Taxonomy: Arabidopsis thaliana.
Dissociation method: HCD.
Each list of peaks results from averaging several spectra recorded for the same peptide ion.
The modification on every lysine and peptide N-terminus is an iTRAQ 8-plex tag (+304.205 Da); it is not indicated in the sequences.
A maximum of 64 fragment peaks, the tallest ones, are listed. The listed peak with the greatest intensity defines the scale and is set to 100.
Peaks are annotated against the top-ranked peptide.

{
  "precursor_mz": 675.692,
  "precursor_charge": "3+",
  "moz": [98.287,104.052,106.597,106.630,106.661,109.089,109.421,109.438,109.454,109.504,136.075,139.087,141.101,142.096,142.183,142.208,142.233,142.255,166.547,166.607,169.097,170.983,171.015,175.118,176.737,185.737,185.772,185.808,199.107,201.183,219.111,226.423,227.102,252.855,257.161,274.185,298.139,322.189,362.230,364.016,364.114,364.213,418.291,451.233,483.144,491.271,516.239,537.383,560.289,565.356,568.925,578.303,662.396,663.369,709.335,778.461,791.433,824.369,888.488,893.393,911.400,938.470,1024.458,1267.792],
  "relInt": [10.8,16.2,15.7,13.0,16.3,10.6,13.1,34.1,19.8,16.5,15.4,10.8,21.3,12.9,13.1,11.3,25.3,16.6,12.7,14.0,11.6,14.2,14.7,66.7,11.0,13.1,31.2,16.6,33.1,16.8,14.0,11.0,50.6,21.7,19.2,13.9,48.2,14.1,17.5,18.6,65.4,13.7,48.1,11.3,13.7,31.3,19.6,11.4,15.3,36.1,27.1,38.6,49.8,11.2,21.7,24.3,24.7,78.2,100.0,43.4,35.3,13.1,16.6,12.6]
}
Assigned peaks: 104.052: imm. M | 175.118: y1 | 257.161: y2-NH3 | 274.185: y2 | 298.139: internal PEA | 362.230: b1 | 491.271: b2 | 516.239: internal PEAFA | 560.289: b3-H2O | 578.303: b3 | 662.396: y6 | 709.335: b4 | 791.433: y7 | 824.369: b5 | 888.488: y8 | 893.393: b6-H2O | 911.400: b6
Top candidate: GESMDSLLPEAFAVVR
Certainty: near certain
Chemical formula: C82[13C]7H145N22[15N]O28S; Monoisotopic mass: 2024.0555 Da; Matched intensity: 42%; Order not fixed by the main ion series: A11-V14